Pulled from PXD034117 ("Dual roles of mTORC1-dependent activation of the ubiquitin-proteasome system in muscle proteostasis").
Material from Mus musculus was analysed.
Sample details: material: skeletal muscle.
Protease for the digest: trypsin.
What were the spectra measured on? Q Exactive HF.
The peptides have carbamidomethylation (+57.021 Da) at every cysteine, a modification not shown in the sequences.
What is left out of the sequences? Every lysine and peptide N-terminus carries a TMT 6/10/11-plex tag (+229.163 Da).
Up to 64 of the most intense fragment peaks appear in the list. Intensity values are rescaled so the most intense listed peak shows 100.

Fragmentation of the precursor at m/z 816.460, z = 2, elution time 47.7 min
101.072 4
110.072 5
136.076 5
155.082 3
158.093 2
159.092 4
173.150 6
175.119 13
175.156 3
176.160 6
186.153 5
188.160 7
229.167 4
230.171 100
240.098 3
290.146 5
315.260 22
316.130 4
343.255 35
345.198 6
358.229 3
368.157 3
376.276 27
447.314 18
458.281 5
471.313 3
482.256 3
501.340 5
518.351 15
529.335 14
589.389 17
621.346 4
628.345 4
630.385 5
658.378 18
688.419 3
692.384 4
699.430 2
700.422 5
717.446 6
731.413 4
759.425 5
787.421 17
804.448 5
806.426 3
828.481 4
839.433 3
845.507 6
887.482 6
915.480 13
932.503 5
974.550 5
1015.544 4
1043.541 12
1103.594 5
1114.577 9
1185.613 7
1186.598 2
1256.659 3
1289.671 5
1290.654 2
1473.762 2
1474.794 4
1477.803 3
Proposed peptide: LWEEQQAAAK
Assignment confidence: highly likely, 90%
Other possibilities: none
Elemental formula: C68[13C]8H120N16[15N]2O21; Backbone bonds with an ion: 9 of 9; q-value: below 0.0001; Protein match: Glucosidase 2 subunit beta (Prkcsh, O08795); Residues: 197-206; Species: Mus musculus; Neutral mass: 1630.905 Da; Residues the ladder does not order: none
Peak assignments: 101.072 Q immonium; 159.092 W immonium; 230.171 whole tag; 315.260 a1; 316.130 int. WE; 343.255 b1; 376.276 y1; 447.314 y2; 501.340 a2; 518.351 y3; 529.335 b2; 589.389 y4; 630.385 a3; 658.378 b3; 700.422 y5-NH3; 717.446 y5; 759.425 a4; 787.421 b4; 828.481 y6-NH3; 845.507 y6; 887.482 a5; 915.480 b5; 974.550 y7; 1015.544 a6; 1043.541 b6; 1103.594 y8; 1114.577 b7; 1185.613 b8; 1256.659 b9; 1289.671 y9